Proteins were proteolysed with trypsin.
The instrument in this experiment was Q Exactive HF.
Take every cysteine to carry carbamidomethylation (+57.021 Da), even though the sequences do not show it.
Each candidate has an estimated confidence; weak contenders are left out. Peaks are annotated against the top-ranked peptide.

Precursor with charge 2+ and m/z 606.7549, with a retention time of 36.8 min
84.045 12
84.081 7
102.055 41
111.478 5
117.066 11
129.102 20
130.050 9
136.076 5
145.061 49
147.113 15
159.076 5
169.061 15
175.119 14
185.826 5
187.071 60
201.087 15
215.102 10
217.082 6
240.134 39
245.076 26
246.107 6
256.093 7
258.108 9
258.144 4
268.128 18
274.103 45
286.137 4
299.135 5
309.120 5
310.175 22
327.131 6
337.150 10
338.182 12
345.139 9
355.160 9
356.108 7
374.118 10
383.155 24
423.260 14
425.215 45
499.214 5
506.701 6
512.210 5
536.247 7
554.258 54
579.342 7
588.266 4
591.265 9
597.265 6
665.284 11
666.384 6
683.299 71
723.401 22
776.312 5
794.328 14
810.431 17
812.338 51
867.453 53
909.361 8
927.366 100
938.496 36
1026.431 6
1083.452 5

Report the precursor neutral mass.
That works out to 1211.495 Da: (m/z − 1.00728) × 2.

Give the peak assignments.
175.119 → y1+
338.182 → y2+
425.215 → y3+
554.258 → y4+
683.299 → y5+
812.338 → y6+
927.366 → y7+
1026.431 → y8+
1083.452 → y9+
187.071 → b2+
286.137 → b3+
536.247 → y4-H2O+
665.284 → y5-H2O+
794.328 → y6-H2O+
909.361 → y7-H2O+
169.061 → b2-H2O+
268.128 → b3-H2O+
383.155 → b4-H2O+
102.055 → a1+
159.076 → a2+
258.144 → a3+
215.102 → int(VD)
217.082 → int(ES)
245.076 → int(DE)
356.108 → int(DEE-H2O)
374.118 → int(DEE)
84.045 → Imm-E-H2O
136.076 → Imm-Y

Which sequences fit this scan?
EGVDEEESYR (0.99)
Another precursor seems to contribute: SGEAGSGSGVIYK, 2+, precursor 606.30. Ions: b2+ 145.061, y1+ 147.113, b3+ 274.103, y2+ 310.175, b4+ 345.139, y3+ 423.260, y6+ 666.384, y7+ 723.401, y8+ 810.431, y9+ 867.453, y10+ 938.496